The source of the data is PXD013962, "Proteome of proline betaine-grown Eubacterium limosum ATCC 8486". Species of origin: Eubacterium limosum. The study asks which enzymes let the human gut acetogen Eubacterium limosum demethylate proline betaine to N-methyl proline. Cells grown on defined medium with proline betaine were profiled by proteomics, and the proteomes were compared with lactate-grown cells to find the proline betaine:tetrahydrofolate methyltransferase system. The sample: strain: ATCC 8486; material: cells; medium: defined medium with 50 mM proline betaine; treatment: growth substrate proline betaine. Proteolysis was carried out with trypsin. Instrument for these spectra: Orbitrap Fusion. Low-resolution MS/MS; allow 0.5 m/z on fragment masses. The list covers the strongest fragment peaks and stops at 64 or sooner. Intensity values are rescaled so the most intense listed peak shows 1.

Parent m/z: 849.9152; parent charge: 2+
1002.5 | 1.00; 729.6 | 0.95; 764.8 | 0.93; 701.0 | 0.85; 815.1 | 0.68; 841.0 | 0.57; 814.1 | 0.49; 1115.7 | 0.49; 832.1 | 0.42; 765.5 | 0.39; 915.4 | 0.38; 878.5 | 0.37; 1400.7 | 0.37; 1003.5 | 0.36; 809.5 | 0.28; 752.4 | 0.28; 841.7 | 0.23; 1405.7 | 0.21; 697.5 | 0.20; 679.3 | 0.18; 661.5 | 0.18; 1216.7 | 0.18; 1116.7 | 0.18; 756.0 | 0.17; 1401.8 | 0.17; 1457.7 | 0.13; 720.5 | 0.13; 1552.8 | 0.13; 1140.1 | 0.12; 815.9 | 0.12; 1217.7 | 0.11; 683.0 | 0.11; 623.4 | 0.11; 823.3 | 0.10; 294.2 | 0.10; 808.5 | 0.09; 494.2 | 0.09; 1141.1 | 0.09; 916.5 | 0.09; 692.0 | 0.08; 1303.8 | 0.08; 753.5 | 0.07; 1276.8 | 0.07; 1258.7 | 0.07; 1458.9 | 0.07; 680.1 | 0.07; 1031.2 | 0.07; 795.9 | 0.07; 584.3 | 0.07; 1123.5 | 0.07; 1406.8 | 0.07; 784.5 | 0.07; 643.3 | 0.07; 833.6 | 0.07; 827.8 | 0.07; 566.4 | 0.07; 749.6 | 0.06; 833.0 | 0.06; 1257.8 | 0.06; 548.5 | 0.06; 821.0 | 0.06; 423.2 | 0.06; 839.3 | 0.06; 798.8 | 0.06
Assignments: y2 +FK at 294.2, y3 +E at 423.2, y4 +A at 494.2, y5 +E at 623.4, y6 +E at 752.4, y7 +Y at 915.4, y8 +S at 1002.5, y9 +L at 1115.7, y10 +T at 1216.7, y11 +S at 1303.8, y12 +P at 1400.7, y12++ at 701.0, y13 +G at 1457.7, y13++ at 729.6, y14++ +A at 764.8, b7 at 584.3, b8 +L at 697.5, b9 +S at 784.5, b13 at 1276.8, b14 +E at 1405.7, b15 +F at 1552.8, y11-H2O++ at 643.3, y12-H2O++ at 692.0, y13-H2O++ at 720.5, y14-H2O++ at 756.0, b7-H2O at 566.4, b8-H2O at 679.3, b13-H2O at 1258.7, precursor-H2O++ at 841.0, y6 isotope at 753.5, y7 isotope at 916.5, y8 isotope at 1003.5, y9 isotope at 1116.7, y10 isotope at 1217.7, y12 isotope at 1401.8, b14 isotope at 1406.8, y13 isotope at 1458.9
Likeliest peptide: GLAGPSTLSYEEAEFK - 99%
Modified residues: none; Mass error: +0.6 ppm; Cleavages seen: 14 of 15; Neutral mass: 1697.816 Da; Residues whose order the peaks leave open: G1-L2